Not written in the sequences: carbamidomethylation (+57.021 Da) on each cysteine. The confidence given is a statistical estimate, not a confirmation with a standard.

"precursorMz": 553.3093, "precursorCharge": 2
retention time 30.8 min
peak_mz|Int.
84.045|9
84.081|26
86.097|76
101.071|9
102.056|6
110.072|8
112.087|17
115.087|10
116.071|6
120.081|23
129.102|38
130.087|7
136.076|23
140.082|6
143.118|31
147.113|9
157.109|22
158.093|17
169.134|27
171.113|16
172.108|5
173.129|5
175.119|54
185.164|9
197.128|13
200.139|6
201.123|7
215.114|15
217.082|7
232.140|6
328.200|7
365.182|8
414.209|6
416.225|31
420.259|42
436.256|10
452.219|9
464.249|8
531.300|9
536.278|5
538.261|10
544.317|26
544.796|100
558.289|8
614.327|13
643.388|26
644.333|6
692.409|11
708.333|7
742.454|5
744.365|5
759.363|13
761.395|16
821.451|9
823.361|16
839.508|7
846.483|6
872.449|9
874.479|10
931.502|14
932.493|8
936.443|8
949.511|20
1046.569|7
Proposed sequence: RQETVFLGR
Match confidence: very high
Alternatives: none
PTMs: none
Precursor mass error: +0.1 ppm
Explained intensity: 53%
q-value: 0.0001
Order not shown by the fragments: T4-V5
Marked peaks:
544.80,p-NH3++
86.10,L/I immonium
175.12,y1
143.12,int. LG-CO
120.08,F immonium
157.11,y1-H2O
949.51,y8
112.09,R-NH3 immonium
158.09,y1-NH3
761.40,b6
171.11,int. LG
215.11,y2-NH3
931.50,b8
614.33,b5
692.41,y6
874.48,b7
821.45,y7
84.05,E-H2O immonium
101.07,Q immonium
932.49,y8-NH3
201.12,int. TV
328.20,y3-NH3
232.14,y2
102.06,E immonium
846.48,a7
414.21,b3
173.13,int. TV-CO
744.37,b6-NH3

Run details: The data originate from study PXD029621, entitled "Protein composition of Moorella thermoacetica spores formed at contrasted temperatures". The sample was sourced from Moorella thermoacetica ATCC 39073. Sample conditions: strain: ATCC 39073; material: spores; treatment: sporulation at 55 °C; medium: meat liver agar; extract: total spore protein extract. Proteins were cut into peptides with trypsin. The spectra come from Exactive Plus, and fragmentation was by HCD.